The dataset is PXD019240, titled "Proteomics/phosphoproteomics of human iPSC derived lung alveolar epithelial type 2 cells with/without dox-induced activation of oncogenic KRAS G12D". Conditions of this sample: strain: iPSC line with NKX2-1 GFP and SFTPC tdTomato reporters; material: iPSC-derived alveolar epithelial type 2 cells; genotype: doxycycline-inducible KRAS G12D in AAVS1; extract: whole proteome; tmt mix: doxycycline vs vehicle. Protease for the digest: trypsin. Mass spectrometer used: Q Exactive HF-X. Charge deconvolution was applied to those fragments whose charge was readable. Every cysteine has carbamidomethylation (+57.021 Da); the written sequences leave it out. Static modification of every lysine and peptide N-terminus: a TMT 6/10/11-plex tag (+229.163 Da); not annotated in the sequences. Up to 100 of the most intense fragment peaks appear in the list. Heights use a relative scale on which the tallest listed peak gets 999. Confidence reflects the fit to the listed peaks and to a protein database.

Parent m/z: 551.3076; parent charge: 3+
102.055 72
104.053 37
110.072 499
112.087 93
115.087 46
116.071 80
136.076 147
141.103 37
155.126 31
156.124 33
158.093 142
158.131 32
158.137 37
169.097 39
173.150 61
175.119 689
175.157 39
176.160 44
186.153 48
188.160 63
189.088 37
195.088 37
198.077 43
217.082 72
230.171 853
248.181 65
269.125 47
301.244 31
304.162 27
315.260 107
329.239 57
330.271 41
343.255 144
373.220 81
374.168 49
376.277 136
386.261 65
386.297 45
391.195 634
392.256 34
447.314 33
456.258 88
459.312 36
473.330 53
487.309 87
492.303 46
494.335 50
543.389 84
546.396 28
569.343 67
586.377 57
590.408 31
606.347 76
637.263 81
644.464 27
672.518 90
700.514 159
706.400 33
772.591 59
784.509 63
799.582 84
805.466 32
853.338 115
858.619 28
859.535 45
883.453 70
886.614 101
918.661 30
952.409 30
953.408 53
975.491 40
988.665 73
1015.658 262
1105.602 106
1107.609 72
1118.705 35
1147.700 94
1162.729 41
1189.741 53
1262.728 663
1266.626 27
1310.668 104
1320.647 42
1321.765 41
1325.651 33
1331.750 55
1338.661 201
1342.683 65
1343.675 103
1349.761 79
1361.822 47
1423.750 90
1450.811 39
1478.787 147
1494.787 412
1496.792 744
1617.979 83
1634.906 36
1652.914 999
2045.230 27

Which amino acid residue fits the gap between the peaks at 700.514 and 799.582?
gap=99.068; residue=valine (V); residue mass=99.068

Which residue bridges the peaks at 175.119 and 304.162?
They sit 129.043 apart, and that matches glutamate (E) (residue mass 129.043).

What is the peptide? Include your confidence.
LKVSEMDSER
Est. probability: 0.99

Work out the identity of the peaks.
y1 (175.119); y2 (304.162); y3 (391.195); y5 (637.263); y7 (853.338); y8 (952.409); b1 (343.255); b2 (700.514); b3 (799.582); b4 (886.614); b5 (1015.658); y1-NH3 (158.093); y3-NH3 (374.168); a1 (315.260); a2 (672.518); a4 (858.619); imm. E (102.055); imm. M (104.053); imm. R-NH3 (112.087); whole tag (230.171)

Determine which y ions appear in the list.
y1, y2, y3, y5, y7 and y8.

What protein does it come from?
Liprin-beta-1 (PPFIBP1, Q86W92), residues 212 to 221.

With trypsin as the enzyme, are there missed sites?
It contains 1, located after K2.

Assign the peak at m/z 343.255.
The signal at m/z 343.255 corresponds to b1, namely the first residue (L), charge 1+.